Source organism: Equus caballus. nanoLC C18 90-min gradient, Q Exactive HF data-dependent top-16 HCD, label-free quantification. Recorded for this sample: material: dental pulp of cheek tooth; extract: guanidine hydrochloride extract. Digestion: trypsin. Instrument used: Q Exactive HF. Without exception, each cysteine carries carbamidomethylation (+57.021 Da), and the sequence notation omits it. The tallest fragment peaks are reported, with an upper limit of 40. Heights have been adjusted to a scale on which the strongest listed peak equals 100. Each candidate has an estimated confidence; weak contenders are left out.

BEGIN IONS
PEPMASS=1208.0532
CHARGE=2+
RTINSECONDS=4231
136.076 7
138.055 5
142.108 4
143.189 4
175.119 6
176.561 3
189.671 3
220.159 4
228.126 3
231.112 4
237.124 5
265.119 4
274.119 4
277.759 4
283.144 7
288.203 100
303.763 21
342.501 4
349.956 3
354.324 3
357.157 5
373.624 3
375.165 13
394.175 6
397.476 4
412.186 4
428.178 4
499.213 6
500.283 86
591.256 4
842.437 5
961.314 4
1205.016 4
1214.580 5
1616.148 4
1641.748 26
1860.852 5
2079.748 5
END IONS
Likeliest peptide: GSFTYFAPSNEAWDNLDPDIR (confidence 90%)
Precursor error: +4.3 ppm; Matched intensity: 72%; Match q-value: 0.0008; Source protein: Periostin (POSTN, F6Y0G5); Species: Equus caballus; Precursor neutral mass: 2414.092 Da; Stretches of unproven order: G1-A7, P8-E11, A12-D14, N15-D17, P18-D19
Fragment matches: [(288.203, "y2"), (500.283, "y4"), (1641.748, "y14"), (375.165, "b4-H2O"), (136.076, "imm. Y"), (175.119, "y1"), (394.175, "FTY-H2O internal"), (499.213, "PSNEA internal"), (1214.580, "y10"), (237.124, "TY-CO internal"), (842.437, "y7"), (274.119, "b3-H2O"), (428.178, "PSNE internal"), (412.186, "FTY internal"), (265.119, "TY internal")]